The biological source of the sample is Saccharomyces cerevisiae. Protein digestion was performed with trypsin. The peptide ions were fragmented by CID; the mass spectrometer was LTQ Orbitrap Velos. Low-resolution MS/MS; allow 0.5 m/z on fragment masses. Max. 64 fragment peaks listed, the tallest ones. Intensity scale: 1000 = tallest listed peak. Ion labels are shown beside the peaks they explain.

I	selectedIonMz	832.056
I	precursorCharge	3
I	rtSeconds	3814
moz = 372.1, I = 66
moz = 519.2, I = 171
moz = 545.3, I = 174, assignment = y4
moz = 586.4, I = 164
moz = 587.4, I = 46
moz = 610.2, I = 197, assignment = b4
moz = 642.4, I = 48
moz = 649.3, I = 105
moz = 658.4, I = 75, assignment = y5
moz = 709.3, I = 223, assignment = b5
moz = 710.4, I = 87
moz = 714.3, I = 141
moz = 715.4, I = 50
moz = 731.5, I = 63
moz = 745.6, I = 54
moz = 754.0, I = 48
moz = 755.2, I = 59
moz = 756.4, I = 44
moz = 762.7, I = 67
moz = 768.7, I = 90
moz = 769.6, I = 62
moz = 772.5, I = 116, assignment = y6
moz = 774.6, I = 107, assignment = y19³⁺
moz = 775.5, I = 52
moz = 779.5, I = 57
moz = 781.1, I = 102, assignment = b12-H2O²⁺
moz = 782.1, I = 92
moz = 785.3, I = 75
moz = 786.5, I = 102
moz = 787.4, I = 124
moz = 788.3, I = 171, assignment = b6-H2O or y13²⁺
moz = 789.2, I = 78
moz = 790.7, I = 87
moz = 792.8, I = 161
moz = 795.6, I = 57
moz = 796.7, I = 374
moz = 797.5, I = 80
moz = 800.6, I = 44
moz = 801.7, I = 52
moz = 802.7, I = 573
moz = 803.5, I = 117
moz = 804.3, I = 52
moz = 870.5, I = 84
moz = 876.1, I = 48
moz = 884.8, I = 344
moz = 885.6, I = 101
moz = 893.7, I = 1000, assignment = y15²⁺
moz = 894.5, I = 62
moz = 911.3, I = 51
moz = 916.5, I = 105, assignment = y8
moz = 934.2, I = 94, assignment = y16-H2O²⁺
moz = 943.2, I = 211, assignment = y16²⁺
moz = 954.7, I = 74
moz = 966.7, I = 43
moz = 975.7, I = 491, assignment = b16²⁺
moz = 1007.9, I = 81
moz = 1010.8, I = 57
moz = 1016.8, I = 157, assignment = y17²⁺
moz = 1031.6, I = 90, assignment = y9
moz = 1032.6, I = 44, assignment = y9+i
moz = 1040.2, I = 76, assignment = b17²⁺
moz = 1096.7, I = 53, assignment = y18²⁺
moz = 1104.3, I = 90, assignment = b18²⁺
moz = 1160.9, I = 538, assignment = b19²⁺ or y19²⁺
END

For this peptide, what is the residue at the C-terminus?
The residue is arginine (R).

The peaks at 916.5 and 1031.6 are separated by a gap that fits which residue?
The difference is 115.1, which corresponds to aspartate (D), residue mass 115.0.

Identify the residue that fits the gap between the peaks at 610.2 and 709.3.
Subtraction gives 99.1, which matches the residue mass of valine (V) (99.1).

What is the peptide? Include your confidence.
#1 [Acetyl]-MEC[Carbamidomethyl]FVPLRC[Carbamidomethyl]DLDGSNIEQLR - 99%

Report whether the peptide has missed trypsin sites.
missed=1; after R8.

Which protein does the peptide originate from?
Trafficking protein particle complex II-specific subunit 65 (TRS65, P32893), residues 1 to 20.

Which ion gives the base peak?
The identity of the m/z 893.7 peak is y15²⁺: the last 15 residues (PLRCDLDGSNIEQLR), charge 2+.

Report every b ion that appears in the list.
b4, b5, b16, b17 and b18.